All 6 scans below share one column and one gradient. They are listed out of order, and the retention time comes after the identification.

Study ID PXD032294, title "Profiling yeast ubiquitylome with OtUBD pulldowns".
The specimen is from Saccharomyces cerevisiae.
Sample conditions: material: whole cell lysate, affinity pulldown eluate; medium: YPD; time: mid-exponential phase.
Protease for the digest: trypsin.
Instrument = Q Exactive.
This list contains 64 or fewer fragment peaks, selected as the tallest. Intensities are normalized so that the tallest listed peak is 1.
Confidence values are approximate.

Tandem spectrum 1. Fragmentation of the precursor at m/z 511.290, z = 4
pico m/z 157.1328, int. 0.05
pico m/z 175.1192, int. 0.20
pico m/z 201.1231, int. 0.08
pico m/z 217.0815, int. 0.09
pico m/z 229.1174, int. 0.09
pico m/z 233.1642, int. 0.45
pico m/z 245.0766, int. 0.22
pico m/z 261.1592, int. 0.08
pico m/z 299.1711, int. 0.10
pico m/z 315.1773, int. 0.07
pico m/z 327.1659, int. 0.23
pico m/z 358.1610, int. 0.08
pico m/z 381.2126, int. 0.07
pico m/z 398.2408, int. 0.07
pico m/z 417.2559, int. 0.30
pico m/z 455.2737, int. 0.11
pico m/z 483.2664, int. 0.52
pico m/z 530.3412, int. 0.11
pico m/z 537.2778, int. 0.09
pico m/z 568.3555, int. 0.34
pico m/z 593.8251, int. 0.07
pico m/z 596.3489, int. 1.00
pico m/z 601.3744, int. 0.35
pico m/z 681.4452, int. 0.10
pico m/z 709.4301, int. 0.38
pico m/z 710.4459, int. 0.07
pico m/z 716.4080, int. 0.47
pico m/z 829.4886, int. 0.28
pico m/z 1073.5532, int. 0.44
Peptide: SRAPAIIFIDELDAIGGKR
Certainty: confident
Other possibilities: none in contention
Peak labels: 175.1192 [y1], 201.1231 [int ID-CO], 217.0815 [int DE-CO], 229.1174 [int ID], 233.1642 [int IF-CO], 245.0766 [int DE], 261.1592 [int IF], 299.1711 [int AIGG], 315.1773 [b3], 358.1610 [int IDE], 417.2559 [y4], 455.2737 [a5], 483.2664 [b5], 530.3412 [y5], 537.2778 [y10²⁺], 568.3555 [a6], 593.8251 [y11²⁺], 596.3489 [b6], 601.3744 [y6], 709.4301 [b7], 716.4080 [y7], 829.4886 [y8], 1073.5532 [y10]
tR = 156.4 min

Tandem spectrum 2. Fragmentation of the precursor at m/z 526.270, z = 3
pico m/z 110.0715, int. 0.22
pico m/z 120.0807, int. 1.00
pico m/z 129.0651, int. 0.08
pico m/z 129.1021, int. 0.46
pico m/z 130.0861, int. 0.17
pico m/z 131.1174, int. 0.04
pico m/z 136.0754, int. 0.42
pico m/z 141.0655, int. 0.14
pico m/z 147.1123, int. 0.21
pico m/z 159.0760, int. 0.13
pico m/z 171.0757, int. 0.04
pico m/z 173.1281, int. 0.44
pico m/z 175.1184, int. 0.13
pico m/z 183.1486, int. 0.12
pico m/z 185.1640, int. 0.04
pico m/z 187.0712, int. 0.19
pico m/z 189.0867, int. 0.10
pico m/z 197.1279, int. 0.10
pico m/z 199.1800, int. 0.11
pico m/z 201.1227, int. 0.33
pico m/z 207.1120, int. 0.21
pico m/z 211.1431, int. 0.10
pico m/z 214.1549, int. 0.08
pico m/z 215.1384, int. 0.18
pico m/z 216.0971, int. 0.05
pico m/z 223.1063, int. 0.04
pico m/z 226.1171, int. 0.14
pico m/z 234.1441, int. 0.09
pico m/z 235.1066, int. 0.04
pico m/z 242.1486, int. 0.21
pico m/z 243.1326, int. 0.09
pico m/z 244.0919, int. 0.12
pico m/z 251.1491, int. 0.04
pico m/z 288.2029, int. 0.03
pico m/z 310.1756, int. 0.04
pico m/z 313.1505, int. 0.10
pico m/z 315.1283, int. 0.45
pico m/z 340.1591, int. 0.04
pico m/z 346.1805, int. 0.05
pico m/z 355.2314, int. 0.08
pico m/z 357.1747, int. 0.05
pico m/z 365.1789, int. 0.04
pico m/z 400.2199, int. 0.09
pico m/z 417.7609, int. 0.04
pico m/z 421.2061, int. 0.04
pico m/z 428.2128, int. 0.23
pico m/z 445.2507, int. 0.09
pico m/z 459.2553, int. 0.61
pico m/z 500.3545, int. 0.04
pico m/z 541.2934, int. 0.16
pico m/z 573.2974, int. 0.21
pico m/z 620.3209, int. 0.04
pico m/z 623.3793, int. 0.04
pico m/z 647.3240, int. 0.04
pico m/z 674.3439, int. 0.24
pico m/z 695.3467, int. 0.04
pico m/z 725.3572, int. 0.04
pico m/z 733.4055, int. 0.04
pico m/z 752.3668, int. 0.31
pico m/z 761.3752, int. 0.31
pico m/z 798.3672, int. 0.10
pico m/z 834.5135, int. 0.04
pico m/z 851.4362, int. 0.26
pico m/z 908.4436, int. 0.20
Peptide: ADQILQFSTNPQSK
Certainty: confident
Other possibilities: none in contention
Peak labels: 120.0807 [imm F], 129.1021 [y1-H2O], 130.0861 [y1-NH3], 147.1123 [y1], 159.0760 [a2], 171.0757 [int ST-H2O], 187.0712 [b2], 189.0867 [int ST], 207.1120 [int FS-CO], 214.1549 [int QI-CO], 216.0971 [int TN], 226.1171 [int PQ], 234.1441 [y2], 235.1066 [int FS], 242.1486 [int QI], 244.0919 [int DQ], 313.1505 [int TNP], 315.1283 [b3], 340.1591 [int NPQ], 355.2314 [int QIL], 357.1747 [int DQI], 400.2199 [a4], 428.2128 [b4], 459.2553 [y4], 541.2934 [b5], 573.2974 [y5], 674.3439 [y6], 761.3752 [y7], 908.4436 [y8]
tR = 95.2 min

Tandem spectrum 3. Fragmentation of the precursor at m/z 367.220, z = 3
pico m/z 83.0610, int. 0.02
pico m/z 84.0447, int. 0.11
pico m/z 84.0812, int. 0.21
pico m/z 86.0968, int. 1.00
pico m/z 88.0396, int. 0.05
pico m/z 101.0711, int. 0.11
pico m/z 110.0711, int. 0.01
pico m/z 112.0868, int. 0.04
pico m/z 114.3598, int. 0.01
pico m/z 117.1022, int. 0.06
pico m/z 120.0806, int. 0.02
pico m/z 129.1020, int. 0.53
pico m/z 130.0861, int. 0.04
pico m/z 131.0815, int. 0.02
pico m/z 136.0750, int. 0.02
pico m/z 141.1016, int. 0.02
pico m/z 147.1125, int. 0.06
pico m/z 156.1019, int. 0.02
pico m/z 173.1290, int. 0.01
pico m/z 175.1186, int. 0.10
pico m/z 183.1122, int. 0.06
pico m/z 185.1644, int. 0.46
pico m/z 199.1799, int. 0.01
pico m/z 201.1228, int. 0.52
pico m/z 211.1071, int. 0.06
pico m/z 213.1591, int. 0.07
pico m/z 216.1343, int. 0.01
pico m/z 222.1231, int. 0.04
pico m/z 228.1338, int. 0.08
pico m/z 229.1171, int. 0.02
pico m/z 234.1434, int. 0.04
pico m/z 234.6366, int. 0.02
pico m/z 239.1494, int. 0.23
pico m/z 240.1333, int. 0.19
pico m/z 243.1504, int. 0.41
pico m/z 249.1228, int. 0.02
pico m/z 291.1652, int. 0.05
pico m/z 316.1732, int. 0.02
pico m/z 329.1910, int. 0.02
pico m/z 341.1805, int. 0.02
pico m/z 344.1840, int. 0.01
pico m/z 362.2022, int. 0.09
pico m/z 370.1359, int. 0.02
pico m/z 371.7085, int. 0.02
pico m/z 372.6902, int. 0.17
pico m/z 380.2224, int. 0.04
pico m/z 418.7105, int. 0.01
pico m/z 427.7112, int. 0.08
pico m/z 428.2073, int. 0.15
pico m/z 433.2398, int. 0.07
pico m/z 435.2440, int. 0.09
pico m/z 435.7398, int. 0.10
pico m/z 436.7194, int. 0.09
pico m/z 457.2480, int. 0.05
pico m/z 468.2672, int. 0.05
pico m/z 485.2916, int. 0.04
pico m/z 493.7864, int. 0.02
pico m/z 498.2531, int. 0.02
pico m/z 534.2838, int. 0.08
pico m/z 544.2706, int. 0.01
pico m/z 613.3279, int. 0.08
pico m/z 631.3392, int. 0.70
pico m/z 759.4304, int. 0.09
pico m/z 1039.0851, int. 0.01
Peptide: LVQKPTAAGSK
Certainty: confident
Other possibilities: none in contention
Peak labels: 84.0447 [imm Q-NH3], 84.0812 [imm K-NH3], 86.0968 [imm L/I], 101.0711 [imm Q], 129.1020 [y1-H2O], 130.0861 [y1-NH3], 147.1125 [y1], 185.1644 [a2], 213.1591 [b2], 216.1343 [y2-H2O], 228.1338 [int VQ], 234.1434 [y2], 291.1652 [y3], 316.1732 [y7²⁺], 341.1805 [int PTAA], 362.2022 [y4], 371.7085 [y8-NH3²⁺], 380.2224 [y8²⁺], 433.2398 [y5], 435.2440 [y9-H2O²⁺], 435.7398 [y9-NH3²⁺], 468.2672 [b10-H2O²⁺], 493.7864 [y10²⁺], 534.2838 [y6], 613.3279 [y7-H2O], 631.3392 [y7], 759.4304 [y8]
tR = 28.0 min

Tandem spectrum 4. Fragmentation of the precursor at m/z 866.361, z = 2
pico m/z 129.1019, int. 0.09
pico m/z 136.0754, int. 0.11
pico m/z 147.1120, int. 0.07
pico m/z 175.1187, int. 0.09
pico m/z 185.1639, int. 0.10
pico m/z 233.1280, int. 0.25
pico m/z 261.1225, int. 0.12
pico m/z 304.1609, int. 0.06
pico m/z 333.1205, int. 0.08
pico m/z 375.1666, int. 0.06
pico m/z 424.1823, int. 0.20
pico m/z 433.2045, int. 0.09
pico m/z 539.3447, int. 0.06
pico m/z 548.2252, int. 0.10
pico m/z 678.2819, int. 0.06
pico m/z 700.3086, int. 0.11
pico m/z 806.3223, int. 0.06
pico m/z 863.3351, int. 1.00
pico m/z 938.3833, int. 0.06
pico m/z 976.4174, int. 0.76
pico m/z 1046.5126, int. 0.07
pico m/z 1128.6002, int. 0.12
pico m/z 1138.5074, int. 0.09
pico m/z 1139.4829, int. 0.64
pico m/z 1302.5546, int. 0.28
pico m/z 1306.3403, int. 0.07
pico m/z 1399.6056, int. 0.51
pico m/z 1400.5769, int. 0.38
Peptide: MSNPYYLGEEDEER
Certainty: confident
Other possibilities: none in contention
Peak labels: 136.0754 [imm Y], 175.1187 [y1], 233.1280 [int PY-CO], 261.1225 [int PY], 304.1609 [y2], 333.1205 [b3], 375.1666 [int NPY], 433.2045 [y3], 548.2252 [y4], 700.3086 [y11²⁺], 806.3223 [y6], 863.3351 [y7], 976.4174 [y8], 1139.4829 [y9], 1302.5546 [y10], 1399.6056 [y11]
tR = 84.8 min

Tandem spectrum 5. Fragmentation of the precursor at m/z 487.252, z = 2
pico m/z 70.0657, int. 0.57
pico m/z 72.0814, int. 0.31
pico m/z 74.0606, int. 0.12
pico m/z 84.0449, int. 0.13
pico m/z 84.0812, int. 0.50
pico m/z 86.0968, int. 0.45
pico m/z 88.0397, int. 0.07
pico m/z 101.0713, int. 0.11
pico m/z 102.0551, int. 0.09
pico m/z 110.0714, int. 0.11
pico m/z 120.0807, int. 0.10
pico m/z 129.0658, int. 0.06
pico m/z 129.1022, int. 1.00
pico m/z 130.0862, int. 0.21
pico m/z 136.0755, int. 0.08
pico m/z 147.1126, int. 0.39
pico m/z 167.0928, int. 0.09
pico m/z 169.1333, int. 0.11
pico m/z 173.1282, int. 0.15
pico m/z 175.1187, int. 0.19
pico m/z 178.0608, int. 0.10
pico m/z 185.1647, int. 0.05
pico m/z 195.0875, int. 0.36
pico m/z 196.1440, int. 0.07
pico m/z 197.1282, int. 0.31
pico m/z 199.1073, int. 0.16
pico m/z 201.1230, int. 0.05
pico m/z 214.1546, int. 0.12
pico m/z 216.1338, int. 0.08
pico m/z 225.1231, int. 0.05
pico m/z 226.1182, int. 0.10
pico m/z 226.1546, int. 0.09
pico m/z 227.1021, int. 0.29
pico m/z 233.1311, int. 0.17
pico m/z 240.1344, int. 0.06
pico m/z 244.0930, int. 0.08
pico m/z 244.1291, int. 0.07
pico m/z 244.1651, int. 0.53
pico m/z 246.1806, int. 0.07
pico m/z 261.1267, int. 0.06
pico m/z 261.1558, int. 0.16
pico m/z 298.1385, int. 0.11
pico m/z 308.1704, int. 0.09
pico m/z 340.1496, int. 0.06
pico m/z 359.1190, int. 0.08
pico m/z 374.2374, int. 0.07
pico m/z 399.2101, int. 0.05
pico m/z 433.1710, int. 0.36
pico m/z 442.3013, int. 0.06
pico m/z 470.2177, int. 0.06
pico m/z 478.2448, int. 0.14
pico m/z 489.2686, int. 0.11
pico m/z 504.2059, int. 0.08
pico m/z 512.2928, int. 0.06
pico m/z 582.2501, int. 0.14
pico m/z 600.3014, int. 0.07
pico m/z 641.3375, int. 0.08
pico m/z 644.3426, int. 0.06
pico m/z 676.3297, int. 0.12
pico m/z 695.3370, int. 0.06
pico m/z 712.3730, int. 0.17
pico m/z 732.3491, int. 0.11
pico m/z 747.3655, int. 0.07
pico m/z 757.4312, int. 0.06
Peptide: QLDQDLNK
Certainty: confident
Other possibilities: none in contention
Peak labels: 84.0449 [imm Q-NH3], 84.0812 [imm K-NH3], 86.0968 [imm L/I], 88.0397 [imm D], 101.0713 [a1], 129.1022 [y1-H2O], 130.0862 [y1-NH3], 147.1126 [y1], 214.1546 [a2], 225.1231 [b2-NH3], 244.1291 [y2-NH3], 261.1558 [y2], 340.1496 [b3-NH3], 359.1190 [int DQD], 374.2374 [y3], 478.2448 [precursor-H2O²⁺], 489.2686 [y4], 582.2501 [b5-H2O], 600.3014 [y5-NH3], 695.3370 [b6-H2O], 732.3491 [y6]
tR = 40.5 min

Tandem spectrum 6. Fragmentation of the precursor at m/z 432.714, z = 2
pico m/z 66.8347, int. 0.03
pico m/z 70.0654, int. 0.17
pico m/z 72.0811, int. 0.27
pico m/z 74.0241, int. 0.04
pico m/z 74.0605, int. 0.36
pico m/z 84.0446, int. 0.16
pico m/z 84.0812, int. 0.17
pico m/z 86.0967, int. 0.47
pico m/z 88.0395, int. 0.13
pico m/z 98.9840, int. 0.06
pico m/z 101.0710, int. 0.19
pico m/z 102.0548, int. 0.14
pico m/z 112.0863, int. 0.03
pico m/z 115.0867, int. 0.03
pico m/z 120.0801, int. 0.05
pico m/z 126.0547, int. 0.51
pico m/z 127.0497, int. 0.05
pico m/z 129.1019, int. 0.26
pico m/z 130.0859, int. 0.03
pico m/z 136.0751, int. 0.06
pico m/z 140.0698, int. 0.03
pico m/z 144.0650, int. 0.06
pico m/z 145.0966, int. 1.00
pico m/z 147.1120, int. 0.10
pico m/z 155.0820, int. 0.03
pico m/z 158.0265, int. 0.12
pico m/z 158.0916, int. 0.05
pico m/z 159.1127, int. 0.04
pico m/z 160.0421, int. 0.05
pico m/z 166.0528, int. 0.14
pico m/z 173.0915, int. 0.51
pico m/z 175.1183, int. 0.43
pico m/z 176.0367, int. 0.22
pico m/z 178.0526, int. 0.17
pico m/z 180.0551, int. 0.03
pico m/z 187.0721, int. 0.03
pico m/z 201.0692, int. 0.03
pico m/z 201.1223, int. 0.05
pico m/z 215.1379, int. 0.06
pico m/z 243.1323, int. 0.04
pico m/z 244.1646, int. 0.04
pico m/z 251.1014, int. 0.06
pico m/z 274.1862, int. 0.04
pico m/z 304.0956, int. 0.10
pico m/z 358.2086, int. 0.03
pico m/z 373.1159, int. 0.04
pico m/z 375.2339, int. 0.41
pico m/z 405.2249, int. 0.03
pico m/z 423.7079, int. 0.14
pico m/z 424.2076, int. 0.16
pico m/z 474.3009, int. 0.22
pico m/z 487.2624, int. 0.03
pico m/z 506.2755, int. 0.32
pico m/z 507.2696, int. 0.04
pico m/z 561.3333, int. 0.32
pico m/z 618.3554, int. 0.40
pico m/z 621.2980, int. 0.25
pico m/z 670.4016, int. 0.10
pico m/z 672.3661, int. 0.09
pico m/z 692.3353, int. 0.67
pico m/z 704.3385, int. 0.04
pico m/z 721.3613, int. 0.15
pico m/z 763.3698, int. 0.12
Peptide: TAADTVMR
Certainty: confident
Other possibilities: none in contention
Peak labels: 72.0811 [imm V], 74.0605 [a1], 88.0395 [imm D], 112.0863 [imm R-NH3], 145.0966 [a2], 155.0820 [b2-H2O], 158.0916 [y1-NH3], 173.0915 [b2], 175.1183 [y1], 187.0721 [int AD], 201.1223 [int TV], 405.2249 [y3], 423.7079 [precursor-H2O²⁺], 424.2076 [precursor-H2O²⁺ isotope], 506.2755 [y4], 621.2980 [y5], 692.3353 [y6], 763.3698 [y7]
tR = 38.9 min